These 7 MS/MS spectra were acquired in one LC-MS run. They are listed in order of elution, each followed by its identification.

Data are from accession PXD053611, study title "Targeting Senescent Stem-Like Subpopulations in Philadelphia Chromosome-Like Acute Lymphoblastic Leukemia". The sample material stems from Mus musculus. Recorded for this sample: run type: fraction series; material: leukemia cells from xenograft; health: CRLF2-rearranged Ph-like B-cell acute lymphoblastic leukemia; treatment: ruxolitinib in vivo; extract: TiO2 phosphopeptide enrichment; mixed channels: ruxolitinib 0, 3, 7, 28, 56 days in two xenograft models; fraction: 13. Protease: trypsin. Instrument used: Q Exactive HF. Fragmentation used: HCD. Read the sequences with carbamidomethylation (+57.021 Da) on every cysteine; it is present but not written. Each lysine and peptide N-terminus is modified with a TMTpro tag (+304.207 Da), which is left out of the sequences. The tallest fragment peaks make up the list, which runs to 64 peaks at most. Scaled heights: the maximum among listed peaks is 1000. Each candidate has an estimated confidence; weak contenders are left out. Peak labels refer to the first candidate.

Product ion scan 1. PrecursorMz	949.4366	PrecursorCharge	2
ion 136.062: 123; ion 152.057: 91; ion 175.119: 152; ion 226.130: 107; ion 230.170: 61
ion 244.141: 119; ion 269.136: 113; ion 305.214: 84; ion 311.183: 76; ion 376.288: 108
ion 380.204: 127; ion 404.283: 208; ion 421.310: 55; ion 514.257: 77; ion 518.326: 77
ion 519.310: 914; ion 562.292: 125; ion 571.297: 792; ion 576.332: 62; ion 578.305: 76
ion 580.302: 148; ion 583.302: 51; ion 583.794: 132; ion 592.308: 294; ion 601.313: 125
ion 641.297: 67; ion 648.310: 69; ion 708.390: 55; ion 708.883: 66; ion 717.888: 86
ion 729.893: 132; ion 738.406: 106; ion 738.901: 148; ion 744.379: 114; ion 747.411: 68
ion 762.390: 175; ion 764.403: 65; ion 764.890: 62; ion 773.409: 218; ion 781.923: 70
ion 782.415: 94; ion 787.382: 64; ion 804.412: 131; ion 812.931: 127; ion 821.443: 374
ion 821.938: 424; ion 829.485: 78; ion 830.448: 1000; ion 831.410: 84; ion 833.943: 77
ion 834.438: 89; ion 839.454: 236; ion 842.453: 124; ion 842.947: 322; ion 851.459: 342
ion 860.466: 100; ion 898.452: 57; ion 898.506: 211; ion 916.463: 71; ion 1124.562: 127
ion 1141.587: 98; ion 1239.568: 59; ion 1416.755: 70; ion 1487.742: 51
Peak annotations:
* 175.119 = y1
* 404.283 = b1
* 519.310 = b2
* 576.332 = b3
* 829.485 = b5
* 244.141 = y2-98
* 804.412 = y7-98
* 641.297 = y11-98(2+)
* 898.506 = b6-98
* 729.893 = b11-98(2+)
* 376.288 = a1
* 311.183 = int GPR
* 305.214 = cleaved tag
Putative peptide: VDGPRS[+79.9663]PSYGRS[+79.9663]R
Est. probability: 0.85
Other candidates: VDGPRS[+79.9663]PS[+79.9663]YGRSR [0.10]
The peaks do not settle the modification site.
Intensity explained: 23%
Protein match: Serine/arginine-rich splicing factor 1 (Srsf1, Q6PDM2)
Organism: Mus musculus
Order taken from the database: P4-R5, S6-S12

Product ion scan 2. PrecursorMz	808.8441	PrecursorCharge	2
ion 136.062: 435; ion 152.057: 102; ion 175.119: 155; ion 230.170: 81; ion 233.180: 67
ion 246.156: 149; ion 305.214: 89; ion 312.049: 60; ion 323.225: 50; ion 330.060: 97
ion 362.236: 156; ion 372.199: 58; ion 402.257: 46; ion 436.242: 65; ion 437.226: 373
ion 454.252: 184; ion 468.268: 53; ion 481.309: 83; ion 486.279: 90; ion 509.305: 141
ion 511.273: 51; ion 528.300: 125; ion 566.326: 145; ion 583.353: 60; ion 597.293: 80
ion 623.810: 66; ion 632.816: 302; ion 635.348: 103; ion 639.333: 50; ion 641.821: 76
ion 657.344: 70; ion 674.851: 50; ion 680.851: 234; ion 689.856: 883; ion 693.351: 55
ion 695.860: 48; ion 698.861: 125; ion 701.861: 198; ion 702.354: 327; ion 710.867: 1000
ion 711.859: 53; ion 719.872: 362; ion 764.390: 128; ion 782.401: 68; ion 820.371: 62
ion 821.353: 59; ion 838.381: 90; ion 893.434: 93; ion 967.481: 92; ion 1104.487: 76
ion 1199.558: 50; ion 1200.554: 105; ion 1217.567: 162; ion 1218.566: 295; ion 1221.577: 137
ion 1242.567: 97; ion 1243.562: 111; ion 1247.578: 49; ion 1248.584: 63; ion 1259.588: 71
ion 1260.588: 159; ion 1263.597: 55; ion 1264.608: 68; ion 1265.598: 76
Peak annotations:
* 175.119 = y1
* 246.156 = y2
* 402.257 = y3
* 362.236 = b1
* 509.305 = b2
* 566.326 = b3
* 528.300 = y5-98
* 657.344 = y6-98
* 635.348 = b4-98
* 764.390 = b5-98
* 893.434 = b6-98
* 481.309 = a2
* 305.214 = cleaved tag
Putative peptide: GFGS[+79.9663]EEGS[+79.9663]RAR
Est. probability: 0.99
Other candidates: nothing close
Intensity explained: 16%
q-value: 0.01
Protein match: RNA-binding protein 8A (Rbm8a, Q9CWZ3)
Organism: Mus musculus
Order taken from the database: S4-S8

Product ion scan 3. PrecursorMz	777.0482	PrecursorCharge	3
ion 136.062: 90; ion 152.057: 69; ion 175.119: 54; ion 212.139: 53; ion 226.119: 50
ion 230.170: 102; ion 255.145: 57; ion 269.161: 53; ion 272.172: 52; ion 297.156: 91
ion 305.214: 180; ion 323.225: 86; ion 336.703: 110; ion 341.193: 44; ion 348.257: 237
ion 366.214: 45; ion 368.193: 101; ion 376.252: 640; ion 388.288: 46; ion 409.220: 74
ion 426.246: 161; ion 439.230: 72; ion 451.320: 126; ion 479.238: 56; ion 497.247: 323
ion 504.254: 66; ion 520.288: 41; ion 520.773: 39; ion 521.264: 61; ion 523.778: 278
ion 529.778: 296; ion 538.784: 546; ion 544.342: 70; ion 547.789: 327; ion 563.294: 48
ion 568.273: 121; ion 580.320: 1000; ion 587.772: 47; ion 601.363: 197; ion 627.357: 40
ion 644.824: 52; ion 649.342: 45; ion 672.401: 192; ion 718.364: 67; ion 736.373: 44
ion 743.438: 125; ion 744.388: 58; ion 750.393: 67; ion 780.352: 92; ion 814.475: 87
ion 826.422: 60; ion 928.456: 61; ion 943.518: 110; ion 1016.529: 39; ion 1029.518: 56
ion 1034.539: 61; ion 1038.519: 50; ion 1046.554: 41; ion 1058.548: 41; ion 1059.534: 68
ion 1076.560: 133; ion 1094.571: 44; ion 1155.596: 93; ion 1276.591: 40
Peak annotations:
* 175.119 = y1
* 272.172 = y2
* 426.246 = y4
* 580.320 = y6
* 587.772 = y11(2+)
* 376.252 = b1
* 544.342 = b3
* 601.363 = b4
* 672.401 = b5
* 743.438 = b6
* 814.475 = b7
* 943.518 = b8
* 1155.596 = b10
* 255.145 = y2-17
* 409.220 = y4-17
* 563.294 = y6-17
* 649.342 = y7-98
* 736.373 = y8-98
* 1076.560 = y11-98
* 538.784 = y11-98(2+)
* 644.824 = y13-98(2+)
* 928.456 = y20-98(2+)
* 826.422 = b15-98(2+)
* 348.257 = a1
* 744.388 = precursor-98(3+)
* 226.119 = int PAG
* 297.156 = int PAGA
* 341.193 = int PSR
* 368.193 = int PAGAA
* 439.230 = int PAGAAA
* 305.214 = cleaved tag
Putative peptide: APAGAAAEPDPSRSS[+79.9663]PGPGPR
Est. probability: 0.95
Other candidates: nothing close
Intensity explained: 61%
Protein match: Zinc finger protein ZFPM1 (Zfpm1, O35615)
Organism: Mus musculus
Order taken from the database: P2-A3, P9-D10, P11-S15, P16-G17, P18-G19

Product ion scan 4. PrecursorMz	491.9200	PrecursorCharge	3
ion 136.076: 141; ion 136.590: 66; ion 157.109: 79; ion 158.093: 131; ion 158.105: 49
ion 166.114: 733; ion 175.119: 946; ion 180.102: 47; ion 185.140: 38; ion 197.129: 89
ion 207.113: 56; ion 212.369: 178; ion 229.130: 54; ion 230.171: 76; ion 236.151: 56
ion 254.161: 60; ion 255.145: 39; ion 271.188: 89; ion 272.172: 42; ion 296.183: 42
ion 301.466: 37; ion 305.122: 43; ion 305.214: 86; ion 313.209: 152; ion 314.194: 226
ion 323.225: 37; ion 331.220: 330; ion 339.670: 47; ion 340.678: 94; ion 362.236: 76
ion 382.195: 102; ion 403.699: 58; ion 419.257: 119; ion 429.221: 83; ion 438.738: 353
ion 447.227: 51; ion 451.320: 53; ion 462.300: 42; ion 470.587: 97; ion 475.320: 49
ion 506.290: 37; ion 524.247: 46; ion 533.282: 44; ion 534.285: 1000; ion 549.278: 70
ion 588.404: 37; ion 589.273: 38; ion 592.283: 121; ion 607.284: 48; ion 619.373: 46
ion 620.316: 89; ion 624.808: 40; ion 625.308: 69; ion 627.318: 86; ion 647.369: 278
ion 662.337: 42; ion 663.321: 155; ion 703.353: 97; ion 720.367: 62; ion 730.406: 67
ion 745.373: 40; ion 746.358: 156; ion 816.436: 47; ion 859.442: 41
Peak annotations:
* 175.119 = y1
* 331.220 = y2
* 166.114 = y2(2+)
* 340.678 = y5(2+)
* 362.236 = b1
* 419.257 = b2
* 534.285 = b3
* 647.369 = b4
* 157.109 = y1-18
* 158.093 = y1-17
* 313.209 = y2-18
* 314.194 = y2-17
* 429.221 = y3-17
* 592.283 = y4-17
* 662.337 = y5-18
* 663.321 = y5-17
* 730.406 = b5-64
* 506.290 = a3
* 619.373 = a4
* 470.587 = precursor-64(3+)
* 136.076 = Imm-Y
* 305.214 = cleaved tag
Putative peptide: GGDLM[+15.9949]AYDRR
Est. probability: 0.99
Other candidates: nothing close
Intensity explained: 64%
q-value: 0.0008
Protein match: Heterogeneous nuclear ribonucleoprotein K (Hnrnpk, P61979)
Organism: Mus musculus
Order taken from the database: A6-D8

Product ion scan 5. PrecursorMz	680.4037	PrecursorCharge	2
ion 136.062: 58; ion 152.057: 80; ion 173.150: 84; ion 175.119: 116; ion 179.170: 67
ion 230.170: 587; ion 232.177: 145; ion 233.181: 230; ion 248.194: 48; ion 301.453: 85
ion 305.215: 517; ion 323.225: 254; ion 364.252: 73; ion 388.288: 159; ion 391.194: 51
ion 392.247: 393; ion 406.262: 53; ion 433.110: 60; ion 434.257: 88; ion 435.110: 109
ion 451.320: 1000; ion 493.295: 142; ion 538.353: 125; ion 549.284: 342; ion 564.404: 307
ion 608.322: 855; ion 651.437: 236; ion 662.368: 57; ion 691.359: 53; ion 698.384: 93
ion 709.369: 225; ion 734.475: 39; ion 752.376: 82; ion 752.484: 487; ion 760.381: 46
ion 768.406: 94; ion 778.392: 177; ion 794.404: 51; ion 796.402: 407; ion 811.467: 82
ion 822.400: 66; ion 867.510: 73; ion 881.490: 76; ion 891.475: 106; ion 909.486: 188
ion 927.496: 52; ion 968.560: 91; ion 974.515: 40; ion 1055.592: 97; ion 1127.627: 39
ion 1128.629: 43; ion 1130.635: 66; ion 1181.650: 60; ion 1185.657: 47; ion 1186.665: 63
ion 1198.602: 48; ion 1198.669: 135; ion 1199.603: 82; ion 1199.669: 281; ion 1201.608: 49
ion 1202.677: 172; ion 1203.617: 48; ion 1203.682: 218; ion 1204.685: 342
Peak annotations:
* 451.320 = y1
* 564.404 = y2
* 651.437 = y3
* 752.484 = y4
* 867.510 = y5
* 434.257 = y5(2+)
* 968.560 = y6
* 392.247 = b1
* 493.295 = b2
* 608.322 = b3
* 709.369 = b4
* 796.402 = b5
* 909.486 = b6
* 734.475 = y4-18
* 691.359 = b4-18
* 778.392 = b5-18
* 891.475 = b6-18
* 364.252 = a1
* 768.406 = a5
* 881.490 = a6
* 305.215 = cleaved tag
Putative peptide: STDTSLK
Est. probability: 0.99
Other candidates: nothing close
Intensity explained: 53%
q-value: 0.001
Protein match: Msx2-interacting protein (Spen, A2ADB0)
Organism: Mus musculus
Order taken from the database: none

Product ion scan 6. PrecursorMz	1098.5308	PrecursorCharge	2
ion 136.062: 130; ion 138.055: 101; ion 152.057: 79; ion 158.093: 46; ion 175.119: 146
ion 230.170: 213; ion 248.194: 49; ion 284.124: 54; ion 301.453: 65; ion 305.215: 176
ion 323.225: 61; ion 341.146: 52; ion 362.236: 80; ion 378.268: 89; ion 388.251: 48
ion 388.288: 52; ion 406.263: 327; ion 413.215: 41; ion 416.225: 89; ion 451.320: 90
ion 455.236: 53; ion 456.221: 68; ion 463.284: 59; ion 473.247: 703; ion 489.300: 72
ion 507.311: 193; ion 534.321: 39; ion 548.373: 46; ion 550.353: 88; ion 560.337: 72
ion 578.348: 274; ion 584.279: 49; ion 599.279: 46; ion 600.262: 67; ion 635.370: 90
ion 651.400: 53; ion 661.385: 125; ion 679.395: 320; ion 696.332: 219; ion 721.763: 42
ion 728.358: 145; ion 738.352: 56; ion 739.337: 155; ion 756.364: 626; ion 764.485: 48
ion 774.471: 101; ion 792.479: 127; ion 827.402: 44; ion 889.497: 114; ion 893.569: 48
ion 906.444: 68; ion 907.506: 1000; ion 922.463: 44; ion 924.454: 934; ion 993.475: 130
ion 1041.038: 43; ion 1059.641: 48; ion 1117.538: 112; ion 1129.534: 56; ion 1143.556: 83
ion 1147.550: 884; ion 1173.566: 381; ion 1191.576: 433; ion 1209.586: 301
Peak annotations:
* 175.119 = y1
* 416.225 = y4
* 473.247 = y5
* 756.364 = y8
* 827.402 = y9
* 924.454 = y10
* 406.263 = b1
* 507.311 = b2
* 578.348 = b3
* 679.395 = b4
* 792.479 = b5
* 907.506 = b6
* 158.093 = y1-17
* 455.236 = y5-18
* 456.221 = y5-17
* 584.279 = y6-18
* 738.352 = y8-18
* 739.337 = y8-17
* 906.444 = y10-18
* 993.475 = y11-98
* 1191.576 = y13-98
* 489.300 = b2-18
* 560.337 = b3-18
* 661.385 = b4-18
* 774.471 = b5-18
* 889.497 = b6-18
* 378.268 = a1
* 550.353 = a3
* 651.400 = a4
* 764.485 = a5
* 284.124 = int PGE
* 341.146 = int PGEG
* 305.215 = cleaved tag
Putative peptide: TTATLDPTS[+79.9663]PAPGEGPSGR
Est. probability: 0.95
Other candidates: nothing close
Intensity explained: 65%
Protein match: TCF3 fusion partner homolog (Tfpt, Q3U1J1)
Organism: Mus musculus
Order taken from the database: P7-S9, P12-E14, P16-G18

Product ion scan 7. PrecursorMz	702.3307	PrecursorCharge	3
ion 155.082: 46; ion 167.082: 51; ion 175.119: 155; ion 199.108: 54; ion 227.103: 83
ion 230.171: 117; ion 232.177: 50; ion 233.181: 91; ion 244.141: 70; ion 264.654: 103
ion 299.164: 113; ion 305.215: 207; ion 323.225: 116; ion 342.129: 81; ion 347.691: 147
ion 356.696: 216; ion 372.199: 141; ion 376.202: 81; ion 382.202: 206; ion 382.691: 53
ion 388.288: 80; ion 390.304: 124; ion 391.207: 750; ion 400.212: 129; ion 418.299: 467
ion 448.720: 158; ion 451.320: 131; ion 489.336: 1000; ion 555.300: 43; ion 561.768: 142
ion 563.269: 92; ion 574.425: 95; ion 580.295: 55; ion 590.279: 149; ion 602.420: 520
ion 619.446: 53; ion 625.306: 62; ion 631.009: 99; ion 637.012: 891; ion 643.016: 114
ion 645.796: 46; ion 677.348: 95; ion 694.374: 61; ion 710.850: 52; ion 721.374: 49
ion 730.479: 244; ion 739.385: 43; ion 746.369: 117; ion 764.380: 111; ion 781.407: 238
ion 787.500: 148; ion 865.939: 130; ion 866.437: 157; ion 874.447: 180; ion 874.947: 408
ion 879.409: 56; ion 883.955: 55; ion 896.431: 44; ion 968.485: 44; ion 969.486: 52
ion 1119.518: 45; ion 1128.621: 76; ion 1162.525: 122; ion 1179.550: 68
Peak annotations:
* 175.119 = y1
* 418.299 = b1
* 489.336 = b2
* 602.420 = b3
* 730.479 = b4
* 787.500 = b5
* 1128.621 = b8
* 244.141 = y2-98
* 372.199 = y3-98
* 264.654 = y4-98(2+)
* 356.696 = y6-98(2+)
* 390.304 = a1
* 574.425 = a3
* 342.129 = int PED
* 305.215 = cleaved tag
Putative peptide: LAIQGPEDS[+79.9663]PSRQS[+79.9663]R
Est. probability: 0.90
Other candidates: nothing close
Intensity explained: 37%
Protein match: Myeloid leukemia factor 2 (Mlf2, Q99KX1)
Organism: Mus musculus
Order taken from the database: P6-D8, S9-S14